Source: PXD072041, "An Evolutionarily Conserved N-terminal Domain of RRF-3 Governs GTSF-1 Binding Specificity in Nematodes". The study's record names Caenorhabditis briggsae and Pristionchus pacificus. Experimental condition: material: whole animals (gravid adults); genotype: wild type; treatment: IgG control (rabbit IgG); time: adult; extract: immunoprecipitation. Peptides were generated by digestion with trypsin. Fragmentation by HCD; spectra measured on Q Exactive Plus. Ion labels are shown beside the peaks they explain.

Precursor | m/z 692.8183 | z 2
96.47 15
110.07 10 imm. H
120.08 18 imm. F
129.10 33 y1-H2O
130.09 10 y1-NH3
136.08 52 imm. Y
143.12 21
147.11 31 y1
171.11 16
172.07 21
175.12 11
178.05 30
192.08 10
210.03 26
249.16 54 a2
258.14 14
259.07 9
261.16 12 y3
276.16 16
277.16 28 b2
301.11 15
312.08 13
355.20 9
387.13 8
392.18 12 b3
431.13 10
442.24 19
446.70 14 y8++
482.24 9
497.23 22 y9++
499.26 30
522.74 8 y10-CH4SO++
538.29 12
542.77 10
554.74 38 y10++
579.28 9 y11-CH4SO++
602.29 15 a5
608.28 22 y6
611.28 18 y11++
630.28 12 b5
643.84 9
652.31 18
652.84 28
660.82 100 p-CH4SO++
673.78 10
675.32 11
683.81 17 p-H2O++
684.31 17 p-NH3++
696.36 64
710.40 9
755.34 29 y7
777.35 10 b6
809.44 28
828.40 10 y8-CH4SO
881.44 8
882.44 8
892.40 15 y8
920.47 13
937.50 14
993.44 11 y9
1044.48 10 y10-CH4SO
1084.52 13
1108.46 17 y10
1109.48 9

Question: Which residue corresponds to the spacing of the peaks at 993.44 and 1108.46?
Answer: A difference of 115.02 is observed; it matches aspartate (D), residue mass 115.03.

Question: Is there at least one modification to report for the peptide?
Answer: Yes, the peptide is modified: oxidation on M9.

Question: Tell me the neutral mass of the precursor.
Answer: A neutral mass of 1383.622 Da follows from (m/z − 1.00728) × 2.

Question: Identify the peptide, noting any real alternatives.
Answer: YLDTHFAEM[Oxidation]GGK 0.90

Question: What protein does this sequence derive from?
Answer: Mtch-1 (WBGene00273759, A0A2A6B6X5, Pristionchus pacificus), residues 122 to 133.

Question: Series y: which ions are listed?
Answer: y1, y3, y6, y7, y8, y9, y10 and y11.

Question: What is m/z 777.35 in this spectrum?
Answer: The peak at m/z 777.35 is the ion b6, which here means the first 6 residues (YLDTHF), charge 1+.